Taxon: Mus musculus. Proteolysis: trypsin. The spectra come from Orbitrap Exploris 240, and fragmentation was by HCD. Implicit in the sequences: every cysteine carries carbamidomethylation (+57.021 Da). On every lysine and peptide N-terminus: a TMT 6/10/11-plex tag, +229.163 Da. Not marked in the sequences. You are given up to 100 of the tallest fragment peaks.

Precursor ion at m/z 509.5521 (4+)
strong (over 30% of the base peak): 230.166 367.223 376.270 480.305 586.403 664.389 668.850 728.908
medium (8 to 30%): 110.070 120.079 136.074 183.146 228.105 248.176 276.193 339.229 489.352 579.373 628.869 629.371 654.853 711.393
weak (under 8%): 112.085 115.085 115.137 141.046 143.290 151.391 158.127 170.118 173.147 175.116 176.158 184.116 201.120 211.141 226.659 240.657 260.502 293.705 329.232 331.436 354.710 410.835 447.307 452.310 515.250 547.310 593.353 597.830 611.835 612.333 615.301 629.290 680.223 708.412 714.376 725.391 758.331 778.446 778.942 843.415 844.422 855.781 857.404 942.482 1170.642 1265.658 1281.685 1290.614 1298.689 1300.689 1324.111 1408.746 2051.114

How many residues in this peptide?
14 residues.

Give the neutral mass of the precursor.
The m/z less the proton mass (1.00728), all multiplied by 4, is 2034.179 Da.

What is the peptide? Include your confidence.
  HLVEAASRENLPIK	high

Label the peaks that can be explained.
376.270	y1
489.352	y2
586.403	y3
293.705	y3^2
593.353	y8^2
628.869	y9^2
664.389	y10^2
728.908	y11^2
778.446	y12^2
367.223	b1
184.116	b1^2
480.305	b2
240.657	b2^2
579.373	b3
708.412	b4
354.710	b4^2
547.310	b8^2
611.835	b9^2
668.850	b10^2
725.391	b11^2
339.229	a1
452.310	a2
183.146	internal LP-CO
211.141	internal LP
110.070	immonium H
112.085	immonium R-NH3
230.166	cleaved tag
612.333	b9^2+i
629.371	y9^2+i
778.942	y12^2+i

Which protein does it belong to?
Sec1 family domain-containing protein 2 (Scfd2, Q8BTY8), residues 362 to 375.

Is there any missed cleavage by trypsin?
1 (after R8).

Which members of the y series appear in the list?
y1, y2, y3, y8, y9, y10, y11 and y12.